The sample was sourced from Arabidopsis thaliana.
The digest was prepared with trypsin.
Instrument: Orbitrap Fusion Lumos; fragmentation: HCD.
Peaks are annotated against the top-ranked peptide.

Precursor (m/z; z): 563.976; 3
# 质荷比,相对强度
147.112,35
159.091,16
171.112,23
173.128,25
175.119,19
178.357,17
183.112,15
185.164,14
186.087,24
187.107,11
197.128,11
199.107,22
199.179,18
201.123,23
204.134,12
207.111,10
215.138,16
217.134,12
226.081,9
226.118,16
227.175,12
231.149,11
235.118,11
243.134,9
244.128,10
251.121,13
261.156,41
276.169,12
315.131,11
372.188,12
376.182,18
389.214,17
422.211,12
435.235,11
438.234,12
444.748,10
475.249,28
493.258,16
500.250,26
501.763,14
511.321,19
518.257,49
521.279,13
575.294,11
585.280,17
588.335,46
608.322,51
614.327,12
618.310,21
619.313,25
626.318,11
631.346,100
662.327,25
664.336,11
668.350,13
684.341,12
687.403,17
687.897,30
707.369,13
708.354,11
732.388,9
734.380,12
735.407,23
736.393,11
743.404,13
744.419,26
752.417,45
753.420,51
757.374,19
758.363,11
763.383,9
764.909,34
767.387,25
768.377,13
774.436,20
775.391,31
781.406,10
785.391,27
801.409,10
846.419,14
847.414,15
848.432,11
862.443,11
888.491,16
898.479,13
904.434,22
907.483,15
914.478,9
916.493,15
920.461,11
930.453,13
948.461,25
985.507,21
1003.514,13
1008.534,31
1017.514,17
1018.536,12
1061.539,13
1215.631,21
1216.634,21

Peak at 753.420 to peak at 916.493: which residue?
The gap equals 163.073 and corresponds to tyrosine (Y), which has a residue mass of 163.063.

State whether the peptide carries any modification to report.
No, nothing to report.

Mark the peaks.
147.112 [y1]; 199.179 [a2]; 227.175 [b2]; 244.128 [y2-17]; 261.156 [y2]; 376.182 [y3]; 475.249 [y4]; 493.258 [b9-18(2+)]; 588.335 [y5]; 687.403 [y6]; 735.407 [b7-18]; 736.393 [b7-17]; 753.420 [b7]; 774.436 [y7]; 888.491 [a8]; 898.479 [b8-18]; 916.493 [b8]; 985.507 [b9-18]; 1003.514 [b9]

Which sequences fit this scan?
{"ILRPDASYSVLVDNK": 0.99}